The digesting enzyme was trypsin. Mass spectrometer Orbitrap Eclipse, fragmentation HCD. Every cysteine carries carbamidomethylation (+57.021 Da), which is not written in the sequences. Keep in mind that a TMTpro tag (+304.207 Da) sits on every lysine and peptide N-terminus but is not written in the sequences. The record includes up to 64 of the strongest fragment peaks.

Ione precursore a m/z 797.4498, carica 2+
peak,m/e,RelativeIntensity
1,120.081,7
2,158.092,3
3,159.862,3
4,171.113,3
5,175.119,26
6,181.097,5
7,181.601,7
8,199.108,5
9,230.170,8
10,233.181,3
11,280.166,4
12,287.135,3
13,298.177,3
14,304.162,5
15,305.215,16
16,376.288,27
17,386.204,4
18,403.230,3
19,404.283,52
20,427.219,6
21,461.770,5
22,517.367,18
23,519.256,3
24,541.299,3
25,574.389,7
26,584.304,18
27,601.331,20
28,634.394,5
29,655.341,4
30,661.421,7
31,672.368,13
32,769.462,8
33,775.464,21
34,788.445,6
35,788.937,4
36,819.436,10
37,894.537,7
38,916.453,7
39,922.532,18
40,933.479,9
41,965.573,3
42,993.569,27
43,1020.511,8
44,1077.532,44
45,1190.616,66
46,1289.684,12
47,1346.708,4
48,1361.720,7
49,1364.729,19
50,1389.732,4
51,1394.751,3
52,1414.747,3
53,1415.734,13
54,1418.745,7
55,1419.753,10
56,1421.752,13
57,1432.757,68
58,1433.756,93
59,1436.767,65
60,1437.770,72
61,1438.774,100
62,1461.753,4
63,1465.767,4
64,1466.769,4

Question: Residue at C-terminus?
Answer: Arginine (R)

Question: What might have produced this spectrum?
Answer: VIGSNFAPTVER
Certainty: 0.99

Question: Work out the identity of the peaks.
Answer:
mz,ion
1190.616,y11
404.283,b1
1077.532,y10
376.288,a1
993.569,b7
175.119,y1
775.464,b5
601.331,y5
517.367,b2
584.304,y5-NH3
922.532,b6
305.215,cleaved tag
672.368,y6
819.436,y7
933.479,y8
1020.511,y9
120.081,F immonium
661.421,b4
574.389,b3
916.453,y8-NH3
894.537,a6
788.445,prec-H2O 2+
427.219,int PTVE
181.097,int PT-H2O
199.108,int PT
304.162,y2
280.166,int PTV-H2O
655.341,y6-NH3
386.204,y3-NH3
788.937,prec-NH3 2+
298.177,int PTV
403.230,y3
158.092,y1-NH3
287.135,y2-NH3
171.113,int IG
965.573,a7

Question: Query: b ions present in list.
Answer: b1, b2, b3, b4, b5, b6 and b7.

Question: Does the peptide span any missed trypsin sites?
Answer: No.

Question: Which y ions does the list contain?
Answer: y1, y2, y3, y5, y6, y7, y8, y9, y10 and y11.